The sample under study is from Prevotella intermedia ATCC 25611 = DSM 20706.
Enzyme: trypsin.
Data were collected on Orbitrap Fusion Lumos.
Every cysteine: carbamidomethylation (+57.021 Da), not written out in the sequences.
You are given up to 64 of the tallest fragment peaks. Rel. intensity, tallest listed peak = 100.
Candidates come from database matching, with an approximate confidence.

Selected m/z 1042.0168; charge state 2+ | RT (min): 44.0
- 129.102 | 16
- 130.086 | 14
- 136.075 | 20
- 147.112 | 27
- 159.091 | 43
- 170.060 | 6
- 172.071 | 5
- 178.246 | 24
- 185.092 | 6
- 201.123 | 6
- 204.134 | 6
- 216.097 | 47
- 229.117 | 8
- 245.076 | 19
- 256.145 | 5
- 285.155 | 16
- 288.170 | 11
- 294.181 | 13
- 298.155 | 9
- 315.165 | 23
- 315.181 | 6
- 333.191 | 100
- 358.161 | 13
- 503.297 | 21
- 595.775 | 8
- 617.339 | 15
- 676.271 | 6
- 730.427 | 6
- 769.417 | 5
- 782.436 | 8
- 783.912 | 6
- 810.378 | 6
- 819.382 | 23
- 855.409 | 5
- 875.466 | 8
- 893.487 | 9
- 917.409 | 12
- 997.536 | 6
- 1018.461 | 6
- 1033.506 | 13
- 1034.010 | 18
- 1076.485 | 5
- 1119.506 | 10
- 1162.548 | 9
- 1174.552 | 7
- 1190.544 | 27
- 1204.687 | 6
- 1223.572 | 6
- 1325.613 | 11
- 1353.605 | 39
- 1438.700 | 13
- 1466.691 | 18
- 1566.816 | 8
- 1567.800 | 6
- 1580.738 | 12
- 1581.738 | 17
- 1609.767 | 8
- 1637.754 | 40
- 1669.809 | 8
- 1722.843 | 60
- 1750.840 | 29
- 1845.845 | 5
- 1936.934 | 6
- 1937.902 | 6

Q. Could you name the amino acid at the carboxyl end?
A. Lysine, i.e. K.

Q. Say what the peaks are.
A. y1 +K (147.11); y2 +W (333.19); y4 +GI (503.30); y5 +N (617.34); y6 +L (730.43); y7 +Y (893.49); y13^2 (782.44); y15^2 +AD (875.47); b6 (676.27); b8 +LQ (917.41); b9 +T (1018.46); b10 +T (1119.51); b11 +A (1190.54); b11^2 (595.78); b12 +Y (1353.61); b13 +L (1466.69); b14 +N (1580.74); b15 +G (1637.75); b15^2 (819.38); b16 +I (1750.84); b17 +W (1936.93); y1-H2O (129.10); y1-NH3 (130.09); y2-H2O (315.18); b15-H2O^2 (810.38); a11 (1162.55); a12 (1325.61); a13 (1438.70); a15 (1609.77); a16 (1722.84); prec-NH3^2 (1033.51); NG internal (172.07); LNG internal (285.16); immonium Y (136.08); immonium W (159.09); prec-NH3^2 isotope (1034.01); b14 isotope (1581.74)

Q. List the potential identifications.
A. MSDADRLQTTAYLNGIWK (prob. 0.99)

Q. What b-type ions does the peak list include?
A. b6, b8, b9, b10, b11, b12, b13, b14, b15, b16 and b17.

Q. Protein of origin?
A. Signal peptide peptidase SppA (sppA, A0AAJ3V9M8), residues 202 to 219.

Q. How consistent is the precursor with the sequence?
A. m/z (calc) = 1042.0175; error = -0.7 ppm.